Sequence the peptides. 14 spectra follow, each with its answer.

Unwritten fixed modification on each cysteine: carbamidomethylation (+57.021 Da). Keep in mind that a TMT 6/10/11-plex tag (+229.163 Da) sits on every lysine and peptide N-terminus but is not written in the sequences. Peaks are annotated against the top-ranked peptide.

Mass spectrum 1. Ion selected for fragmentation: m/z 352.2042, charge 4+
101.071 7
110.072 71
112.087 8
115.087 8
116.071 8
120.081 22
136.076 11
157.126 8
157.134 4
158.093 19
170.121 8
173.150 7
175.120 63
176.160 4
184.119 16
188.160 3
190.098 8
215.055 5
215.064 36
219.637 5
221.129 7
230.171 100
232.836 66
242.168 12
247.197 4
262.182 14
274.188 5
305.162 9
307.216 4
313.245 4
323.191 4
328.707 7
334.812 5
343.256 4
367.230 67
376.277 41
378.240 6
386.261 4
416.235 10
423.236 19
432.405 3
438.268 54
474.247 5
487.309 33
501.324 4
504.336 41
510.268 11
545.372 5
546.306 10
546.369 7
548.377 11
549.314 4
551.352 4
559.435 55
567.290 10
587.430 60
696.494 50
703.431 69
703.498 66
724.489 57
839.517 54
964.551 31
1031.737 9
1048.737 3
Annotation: 175.120 = y1 +R; 423.236 = y3 +TF; 510.268 = y4 +S; 567.290 = y5 +G; 587.430 = b1 +K; 724.489 = b2 +H; 242.168 = b2³⁺; 839.517 = b3 +D; 158.093 = y1-NH3; 305.162 = y2-NH3; 559.435 = a1; 696.494 = a2; 110.072 = H immonium; 112.087 = R-NH3 immonium; 120.081 = F immonium; 230.171 = tag ion
Peptide: KHDGSTFR (confident)
Mods: only the fixed ones
Bond coverage: 6 of 7
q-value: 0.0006
Protein match: Superkiller complex protein 2 (SKIC2, Q15477)

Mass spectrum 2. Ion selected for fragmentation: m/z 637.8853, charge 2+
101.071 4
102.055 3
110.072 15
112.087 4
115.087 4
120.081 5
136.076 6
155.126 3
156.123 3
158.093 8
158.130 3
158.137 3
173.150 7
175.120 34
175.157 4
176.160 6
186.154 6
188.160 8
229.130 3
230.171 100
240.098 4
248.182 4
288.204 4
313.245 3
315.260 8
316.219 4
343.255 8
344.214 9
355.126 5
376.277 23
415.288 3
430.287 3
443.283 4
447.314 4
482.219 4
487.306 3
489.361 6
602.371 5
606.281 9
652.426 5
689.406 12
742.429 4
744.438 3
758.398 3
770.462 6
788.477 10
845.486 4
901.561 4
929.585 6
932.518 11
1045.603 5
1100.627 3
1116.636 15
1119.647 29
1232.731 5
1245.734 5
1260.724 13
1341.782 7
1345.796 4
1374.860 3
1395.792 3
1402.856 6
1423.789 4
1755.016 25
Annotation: 175.120 = y1 +R; 744.438 = y7; 845.486 = y8 +T; 932.518 = y9 +S; 343.255 = b1 +L; 430.287 = b2 +S; 602.371 = b4 +TA; 689.406 = b5 +S; 788.477 = b6 +V; 901.561 = b7 +I; 158.093 = y1-NH3; 229.130 = y2-NH3; 770.462 = b6-H2O; 315.260 = a1; 101.071 = Q immonium; 112.087 = R-NH3 immonium; 230.171 = tag ion
Peptide: LSTASVIQAR (confident)
Mods: only the fixed ones
Bond coverage: 8 of 9
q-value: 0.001
Protein match: Hypermethylated in cancer 2 protein (HIC2, Q96JB3)

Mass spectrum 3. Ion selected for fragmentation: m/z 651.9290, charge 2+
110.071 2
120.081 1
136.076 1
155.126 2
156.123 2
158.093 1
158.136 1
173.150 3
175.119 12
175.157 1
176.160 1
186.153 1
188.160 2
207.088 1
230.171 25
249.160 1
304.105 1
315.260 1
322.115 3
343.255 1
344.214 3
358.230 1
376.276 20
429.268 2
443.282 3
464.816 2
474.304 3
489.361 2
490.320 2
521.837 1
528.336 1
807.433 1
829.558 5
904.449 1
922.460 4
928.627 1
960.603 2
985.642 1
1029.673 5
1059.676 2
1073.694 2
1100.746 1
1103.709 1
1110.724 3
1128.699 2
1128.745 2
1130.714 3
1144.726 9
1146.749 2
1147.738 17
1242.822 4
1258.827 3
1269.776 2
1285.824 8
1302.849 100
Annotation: 175.119 = y1 +R; 474.304 = y4 +VTV; 960.603 = y6 +KE; 343.255 = b1 +I; 829.558 = b3 +KE; 928.627 = b4 +V; 464.816 = b4²⁺; 1029.673 = b5 +T; 1128.745 = b6 +V; 158.093 = y1-NH3; 1110.724 = b6-H2O; 315.260 = a1; 1100.746 = a6; 1302.849 = p; 230.171 = tag ion
Peptide: IKEVTVR (fairly confident)
Mods: only the fixed ones
Bond coverage: 5 of 6
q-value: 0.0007
Protein match: Centrosomal protein of 131 kDa (CEP131, Q9UPN4)

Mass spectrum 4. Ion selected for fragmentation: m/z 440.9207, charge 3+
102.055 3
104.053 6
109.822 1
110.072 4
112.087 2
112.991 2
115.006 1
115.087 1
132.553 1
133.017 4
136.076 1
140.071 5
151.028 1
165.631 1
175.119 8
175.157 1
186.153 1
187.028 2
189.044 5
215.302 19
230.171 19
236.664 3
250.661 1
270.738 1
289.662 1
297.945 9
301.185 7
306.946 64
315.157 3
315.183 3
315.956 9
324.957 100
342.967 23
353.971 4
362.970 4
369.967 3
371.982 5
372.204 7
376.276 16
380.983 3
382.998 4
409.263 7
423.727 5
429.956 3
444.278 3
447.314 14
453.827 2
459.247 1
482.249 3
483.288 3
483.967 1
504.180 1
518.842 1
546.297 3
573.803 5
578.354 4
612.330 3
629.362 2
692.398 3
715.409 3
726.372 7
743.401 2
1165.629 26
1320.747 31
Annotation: 376.276 = y1 +K; 447.314 = y2 +A; 578.354 = y3 +M; 692.398 = y4 +N; 250.661 = b2²⁺ +RN; 629.362 = b3 +E; 315.183 = b3²⁺; 743.401 = b4 +N; 372.204 = b4²⁺; 483.288 = b2-NH3; 612.330 = b3-NH3; 726.372 = b4-NH3; 715.409 = a4; 1320.747 = p; 102.055 = E immonium; 104.053 = M immonium; 112.087 = R-NH3 immonium; 230.171 = tag ion
Peptide: RNENMAK (fairly confident)
Mods: only the fixed ones
Bond coverage: 5 of 6
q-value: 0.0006
Protein match: Signal recognition particle subunit SRP68 (SRP68, Q9UHB9)

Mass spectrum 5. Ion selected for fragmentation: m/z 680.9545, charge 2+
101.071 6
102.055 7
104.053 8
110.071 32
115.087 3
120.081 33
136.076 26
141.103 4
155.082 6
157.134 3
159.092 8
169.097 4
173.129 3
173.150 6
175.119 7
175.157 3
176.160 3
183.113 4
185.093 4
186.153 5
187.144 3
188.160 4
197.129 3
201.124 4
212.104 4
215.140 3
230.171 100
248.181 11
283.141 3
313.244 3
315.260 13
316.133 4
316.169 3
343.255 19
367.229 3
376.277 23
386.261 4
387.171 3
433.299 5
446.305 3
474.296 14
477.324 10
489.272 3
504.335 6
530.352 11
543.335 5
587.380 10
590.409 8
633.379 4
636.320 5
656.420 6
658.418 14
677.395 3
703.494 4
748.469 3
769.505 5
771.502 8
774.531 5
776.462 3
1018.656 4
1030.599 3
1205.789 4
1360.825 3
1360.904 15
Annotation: 376.277 = y1 +K; 477.324 = y2 +T; 590.409 = y3 +I; 703.494 = y4 +I; 774.531 = y5 +A; 1018.656 = y7 +ML; 343.255 = b1 +I; 474.296 = b2 +M; 587.380 = b3 +L; 658.418 = b4 +A; 771.502 = b5 +I; 315.260 = a1; 446.305 = a2; 1360.904 = p; 316.169 = int(MLA); 104.053 = M immonium; 230.171 = tag ion
Peptide: IMLAIITK (confident)
Mods: only the fixed ones
Bond coverage: 7 of 7
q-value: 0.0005

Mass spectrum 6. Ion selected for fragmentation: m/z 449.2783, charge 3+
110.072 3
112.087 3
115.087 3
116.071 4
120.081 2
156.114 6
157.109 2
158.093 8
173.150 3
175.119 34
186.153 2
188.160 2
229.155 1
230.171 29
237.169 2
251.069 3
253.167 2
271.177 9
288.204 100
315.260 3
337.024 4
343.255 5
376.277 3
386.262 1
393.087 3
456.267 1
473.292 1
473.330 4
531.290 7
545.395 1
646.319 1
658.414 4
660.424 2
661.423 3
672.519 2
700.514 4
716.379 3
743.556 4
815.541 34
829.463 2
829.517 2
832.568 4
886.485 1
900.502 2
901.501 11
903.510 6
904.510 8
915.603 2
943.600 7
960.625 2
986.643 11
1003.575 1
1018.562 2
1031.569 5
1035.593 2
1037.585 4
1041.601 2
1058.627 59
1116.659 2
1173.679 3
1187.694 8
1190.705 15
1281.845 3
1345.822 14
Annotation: 175.119 = y1 +R; 288.204 = y2 +L; 531.290 = y4 +QD; 646.319 = y5 +D; 1003.575 = y6 +K; 343.255 = b1 +L; 700.514 = b2 +K; 815.541 = b3 +D; 943.600 = b4 +Q; 1058.627 = b5 +D; 157.109 = y1-H2O; 158.093 = y1-NH3; 271.177 = y2-NH3; 1041.601 = b5-NH3; 315.260 = a1; 672.519 = a2; 915.603 = a4; 1345.822 = p; 473.292 = int(KD); 716.379 = int(KDQD); 112.087 = R-NH3 immonium; 230.171 = tag ion
Peptide: LKDQDLR (confident)
Mods: only the fixed ones
Bond coverage: 6 of 6
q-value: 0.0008
Protein match: U3 small nucleolar RNA-associated protein NOL7 (NOL7, Q9UMY1)

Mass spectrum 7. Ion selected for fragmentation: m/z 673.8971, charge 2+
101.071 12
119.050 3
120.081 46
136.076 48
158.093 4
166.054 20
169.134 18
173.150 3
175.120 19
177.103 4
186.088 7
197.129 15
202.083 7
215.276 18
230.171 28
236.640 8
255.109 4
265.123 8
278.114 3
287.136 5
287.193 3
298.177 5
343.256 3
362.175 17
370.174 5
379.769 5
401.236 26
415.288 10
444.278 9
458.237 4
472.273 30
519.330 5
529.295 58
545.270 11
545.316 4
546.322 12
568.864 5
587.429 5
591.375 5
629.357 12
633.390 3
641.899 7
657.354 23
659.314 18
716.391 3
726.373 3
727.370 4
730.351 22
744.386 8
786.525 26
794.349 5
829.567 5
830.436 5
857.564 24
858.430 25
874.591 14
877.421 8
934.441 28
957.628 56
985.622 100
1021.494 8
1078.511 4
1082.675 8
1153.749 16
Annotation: 166.054 = y1 +M(ox); 265.123 = y2 +V; 362.175 = y3 +P; 587.429 = b1 +K; 786.525 = b3 +AQ; 857.564 = b4 +A; 985.622 = b5 +Q; 1082.675 = b6 +P; 591.375 = b7²⁺ +V; 298.177 = y3-CH4SO; 829.567 = a4; 957.628 = a5; 641.899 = p-CH4SO²⁺; 101.071 = Q immonium; 230.171 = tag ion
Peptide: KAQAQPVM(ox) (confident)
Mods: oxidation on M8
Bond coverage: 6 of 7
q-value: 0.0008
Protein match: ATP synthase peripheral stalk subunit b, mitochondrial (ATP5PB, P24539)

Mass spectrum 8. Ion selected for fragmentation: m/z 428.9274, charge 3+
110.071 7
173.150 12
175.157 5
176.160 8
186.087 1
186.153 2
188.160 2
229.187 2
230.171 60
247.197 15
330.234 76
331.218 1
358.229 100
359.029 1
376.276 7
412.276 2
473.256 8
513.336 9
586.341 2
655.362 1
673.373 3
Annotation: 376.276 = y1 +K; 513.336 = y2 +H; 358.229 = b1 +Q; 473.256 = b2 +D; 586.341 = b3 +I; 673.373 = b4 +S; 655.362 = b4-H2O; 330.234 = a1; 110.071 = H immonium; 230.171 = tag ion
Peptide: QDISVHK (confident)
Mods: only the fixed ones
Bond coverage: 6 of 6
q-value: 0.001
Protein match: U3 small nucleolar ribonucleoprotein protein MPP10 (MPHOSPH10, O00566)

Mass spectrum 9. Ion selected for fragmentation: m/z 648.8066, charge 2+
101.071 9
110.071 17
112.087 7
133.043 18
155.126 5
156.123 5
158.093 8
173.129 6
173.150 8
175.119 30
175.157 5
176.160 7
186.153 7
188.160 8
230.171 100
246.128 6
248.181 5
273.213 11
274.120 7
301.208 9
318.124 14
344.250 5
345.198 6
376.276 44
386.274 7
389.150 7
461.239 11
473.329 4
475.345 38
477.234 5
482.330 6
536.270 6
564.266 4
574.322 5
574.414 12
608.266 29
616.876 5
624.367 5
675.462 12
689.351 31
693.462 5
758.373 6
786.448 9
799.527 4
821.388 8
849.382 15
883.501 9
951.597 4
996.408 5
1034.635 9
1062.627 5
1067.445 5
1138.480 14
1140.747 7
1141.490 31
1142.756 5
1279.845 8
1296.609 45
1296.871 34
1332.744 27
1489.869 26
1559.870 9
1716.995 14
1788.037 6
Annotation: 175.119 = y1 +R; 608.266 = y4 +CIC; 996.408 = y7 +CLD; 301.208 = b1 +A; 461.239 = b2 +C; 574.322 = b3 +L; 689.351 = b4 +D; 849.382 = b5 +C; 158.093 = y1-NH3; 318.124 = y2-NH3; 273.213 = a1; 821.388 = a5; 1296.609 = p; 389.150 = int(CLD); 112.087 = R-NH3 immonium; 133.043 = C(cam) immonium; 230.171 = tag ion
Peptide: ACLDCICR (confident)
Mods: only the fixed ones
Bond coverage: 6 of 7
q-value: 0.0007
Protein match: E3 ubiquitin-protein ligase MSL2 (MSL2, Q9HCI7)

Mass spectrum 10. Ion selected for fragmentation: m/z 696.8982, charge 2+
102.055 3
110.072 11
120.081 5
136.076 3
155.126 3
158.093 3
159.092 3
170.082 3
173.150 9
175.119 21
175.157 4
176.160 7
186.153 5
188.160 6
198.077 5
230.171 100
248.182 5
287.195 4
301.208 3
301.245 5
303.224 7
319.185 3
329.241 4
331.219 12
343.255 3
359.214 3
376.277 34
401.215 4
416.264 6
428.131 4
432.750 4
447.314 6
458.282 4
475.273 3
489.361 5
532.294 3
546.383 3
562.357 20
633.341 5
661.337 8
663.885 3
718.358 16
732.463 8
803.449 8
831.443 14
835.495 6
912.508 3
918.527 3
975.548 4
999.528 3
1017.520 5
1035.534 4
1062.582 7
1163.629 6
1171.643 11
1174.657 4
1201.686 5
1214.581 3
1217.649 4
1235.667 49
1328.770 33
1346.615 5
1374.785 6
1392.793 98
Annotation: 376.277 = y1 +K; 562.357 = y2 +W; 732.463 = y4 +GI; 918.527 = y6 +GE; 975.548 = y7 +G; 1062.582 = y8 +S; 331.219 = b1 +T; 475.273 = b3 +SG; 532.294 = b4 +G; 661.337 = b5 +E; 718.358 = b6 +G; 831.443 = b7 +I; 1017.520 = b8 +W; 303.224 = a1; 633.341 = a5; 803.449 = a7; 1392.793 = p; 102.055 = E immonium; 159.092 = W immonium; 230.171 = tag ion
Peptide: TSGGEGIWK (confident)
Mods: only the fixed ones
Bond coverage: 8 of 8
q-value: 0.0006
Protein match: DNA excision repair protein ERCC-6 (ERCC6, Q03468)

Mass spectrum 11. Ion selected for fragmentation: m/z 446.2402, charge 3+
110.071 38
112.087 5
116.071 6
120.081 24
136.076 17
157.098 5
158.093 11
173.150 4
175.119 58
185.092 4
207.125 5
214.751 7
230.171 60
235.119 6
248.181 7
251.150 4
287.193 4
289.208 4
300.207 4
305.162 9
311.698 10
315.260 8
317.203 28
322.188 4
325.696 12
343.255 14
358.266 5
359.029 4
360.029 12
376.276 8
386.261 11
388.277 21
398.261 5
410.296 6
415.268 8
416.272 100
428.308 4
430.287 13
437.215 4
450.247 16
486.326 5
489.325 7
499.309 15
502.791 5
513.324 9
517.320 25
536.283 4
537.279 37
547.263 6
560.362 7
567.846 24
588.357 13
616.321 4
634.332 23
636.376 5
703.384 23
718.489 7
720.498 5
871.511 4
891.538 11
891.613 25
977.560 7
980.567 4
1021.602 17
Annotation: 175.119 = y1 +R; 322.188 = y2 +F; 450.247 = y4 +GA; 537.279 = y5 +S; 634.332 = y6 +P; 343.255 = b1 +I; 430.287 = b2 +S; 517.320 = b3 +S; 588.357 = b4 +A; 703.384 = b5 +D; 158.093 = y1-NH3; 305.162 = y2-NH3; 616.321 = y6-H2O; 499.309 = b3-H2O; 315.260 = a1; 489.325 = a3; 560.362 = a4; 112.087 = R-NH3 immonium; 120.081 = F immonium; 230.171 = tag ion
Peptide: ISSADPSGAFR (confident)
Mods: only the fixed ones
Bond coverage: 9 of 10
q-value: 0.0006
Protein match: Laminin subunit beta-3 (LAMB3, Q13751)

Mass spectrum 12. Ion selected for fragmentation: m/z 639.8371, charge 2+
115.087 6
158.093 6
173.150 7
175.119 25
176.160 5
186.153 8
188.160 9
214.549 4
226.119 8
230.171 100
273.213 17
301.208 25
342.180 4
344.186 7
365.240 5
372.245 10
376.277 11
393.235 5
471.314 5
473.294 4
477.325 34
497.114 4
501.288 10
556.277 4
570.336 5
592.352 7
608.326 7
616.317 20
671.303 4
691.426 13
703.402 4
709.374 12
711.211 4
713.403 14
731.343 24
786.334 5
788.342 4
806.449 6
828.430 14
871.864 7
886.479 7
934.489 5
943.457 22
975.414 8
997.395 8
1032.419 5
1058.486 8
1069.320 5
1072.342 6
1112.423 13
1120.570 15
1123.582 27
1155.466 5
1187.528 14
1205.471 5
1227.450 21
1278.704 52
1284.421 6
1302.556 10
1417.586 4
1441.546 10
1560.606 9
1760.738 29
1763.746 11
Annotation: 175.119 = y1 +R; 301.208 = b1 +A; 471.314 = b3 +LG; 703.402 = b5 +MT; 158.093 = y1-NH3; 273.213 = a1; 230.171 = tag ion
Peptide: ALGMTASQDR (fairly confident)
Mods: only the fixed ones
Bond coverage: 4 of 9
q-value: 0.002
Protein match: Neurabin-1 (PPP1R9A, Q9ULJ8)

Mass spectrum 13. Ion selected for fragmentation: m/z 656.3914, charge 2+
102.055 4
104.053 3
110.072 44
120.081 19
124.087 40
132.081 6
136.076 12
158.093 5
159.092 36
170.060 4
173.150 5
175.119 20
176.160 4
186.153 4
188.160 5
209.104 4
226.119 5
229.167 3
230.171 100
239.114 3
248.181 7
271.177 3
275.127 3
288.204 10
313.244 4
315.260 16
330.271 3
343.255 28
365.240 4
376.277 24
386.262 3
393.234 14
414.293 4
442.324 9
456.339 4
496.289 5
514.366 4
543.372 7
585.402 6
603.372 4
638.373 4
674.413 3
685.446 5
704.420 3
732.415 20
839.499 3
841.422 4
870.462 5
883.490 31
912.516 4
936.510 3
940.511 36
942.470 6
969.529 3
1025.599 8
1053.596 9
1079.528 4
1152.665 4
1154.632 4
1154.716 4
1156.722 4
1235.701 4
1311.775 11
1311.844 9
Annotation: 376.277 = y1 +K; 638.373 = y3 +FD; 870.462 = y5 +TM; 969.529 = y6 +V; 343.255 = b1 +L; 442.324 = b2 +V; 543.372 = b3 +T; 674.413 = b4 +M; 936.510 = b6 +FD; 315.260 = a1; 1311.775 = p; 104.053 = M immonium; 120.081 = F immonium; 230.171 = tag ion
Peptide: LVTMFDK (fairly confident)
Mods: only the fixed ones
Bond coverage: 5 of 6
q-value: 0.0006
Protein match: Chaperone Ric-8A (RIC8A, Q9NPQ8)

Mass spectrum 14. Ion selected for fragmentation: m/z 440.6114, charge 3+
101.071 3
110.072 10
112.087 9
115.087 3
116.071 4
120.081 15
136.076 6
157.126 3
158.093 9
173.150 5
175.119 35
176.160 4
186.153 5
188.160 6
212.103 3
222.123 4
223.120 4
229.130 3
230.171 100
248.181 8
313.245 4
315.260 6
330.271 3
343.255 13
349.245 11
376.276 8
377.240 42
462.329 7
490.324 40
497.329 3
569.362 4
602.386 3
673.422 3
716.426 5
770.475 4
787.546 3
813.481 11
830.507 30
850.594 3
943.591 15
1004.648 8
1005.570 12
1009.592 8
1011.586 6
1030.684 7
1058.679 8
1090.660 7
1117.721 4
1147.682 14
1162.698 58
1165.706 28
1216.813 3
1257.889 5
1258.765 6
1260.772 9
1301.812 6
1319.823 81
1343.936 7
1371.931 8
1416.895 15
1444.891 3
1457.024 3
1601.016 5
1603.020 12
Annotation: 175.119 = y1 +R; 830.507 = y5; 943.591 = y6 +L; 377.240 = b1 +F; 490.324 = b2 +L; 1058.679 = b5 +PNK; 158.093 = y1-NH3; 602.386 = y3-NH3; 716.426 = y4-NH3; 813.481 = y5-NH3; 569.362 = b3-H2O; 349.245 = a1; 462.329 = a2; 1030.684 = a5; 1319.823 = p; 112.087 = R-NH3 immonium; 120.081 = F immonium; 230.171 = tag ion
Peptide: FLPNKSR (fairly confident)
Mods: only the fixed ones
Bond coverage: 4 of 6
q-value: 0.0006
Protein match: LIM domain only protein 7 (LMO7, Q8WWI1)

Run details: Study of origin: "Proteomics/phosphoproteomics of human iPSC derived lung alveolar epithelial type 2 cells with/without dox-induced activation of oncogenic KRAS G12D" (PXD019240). Sample organism: Homo sapiens. For digestion, trypsin was used. The data come from Q Exactive HF-X. Fragment m/z values are singly charged equivalents where a charge could be assigned, and as recorded otherwise.